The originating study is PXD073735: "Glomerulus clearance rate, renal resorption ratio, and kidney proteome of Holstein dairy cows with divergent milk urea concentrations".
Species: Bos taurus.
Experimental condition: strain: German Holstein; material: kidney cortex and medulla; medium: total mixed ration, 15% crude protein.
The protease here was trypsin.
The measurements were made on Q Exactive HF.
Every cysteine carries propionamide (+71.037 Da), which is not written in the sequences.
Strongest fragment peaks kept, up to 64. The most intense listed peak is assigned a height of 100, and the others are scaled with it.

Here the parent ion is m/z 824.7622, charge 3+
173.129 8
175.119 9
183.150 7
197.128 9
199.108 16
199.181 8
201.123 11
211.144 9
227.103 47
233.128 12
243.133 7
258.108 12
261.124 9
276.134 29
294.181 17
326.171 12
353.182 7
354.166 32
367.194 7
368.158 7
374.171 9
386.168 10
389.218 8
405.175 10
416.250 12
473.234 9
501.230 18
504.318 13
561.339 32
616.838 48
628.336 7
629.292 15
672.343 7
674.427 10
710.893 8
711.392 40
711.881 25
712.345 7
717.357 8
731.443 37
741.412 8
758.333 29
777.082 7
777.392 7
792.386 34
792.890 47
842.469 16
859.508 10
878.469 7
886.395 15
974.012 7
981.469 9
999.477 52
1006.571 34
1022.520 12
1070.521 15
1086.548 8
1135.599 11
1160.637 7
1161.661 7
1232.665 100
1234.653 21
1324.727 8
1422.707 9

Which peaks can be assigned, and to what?
y2 +FK = 294.18, y4 +PL = 504.32, y5 +G = 561.34, y6 +L = 674.43, y7 +G = 731.44, y8 +Q = 859.51, y9 +F = 1006.57, y11 +PE = 1232.67, y11++ = 616.84, b3 +[-17.0265]-QEI = 354.17, b4 +F = 501.23, b5 +Q = 629.29, b6 +E = 758.33, b7 +Q = 886.40, b8 +L = 999.48, b9 +A = 1070.52, y8-NH3 = 842.47, b8-H2O = 981.47, a3 = 326.17, int PL-CO = 183.15, int VP = 197.13, int PE-CO = 199.11, int PL = 211.14, int PE = 227.10, int EI = 243.13, int QE = 258.11, int FQ = 276.13, int QEQ-H2O = 368.16, int PEF = 374.17, int QEQ = 386.17, int IFQ = 389.22, int FQE = 405.18

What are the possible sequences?
[-17.0265]-QEIFQEQLAAVPEFQGLGPLFK
Assignment confidence: confident, 99%
Competing matches: none close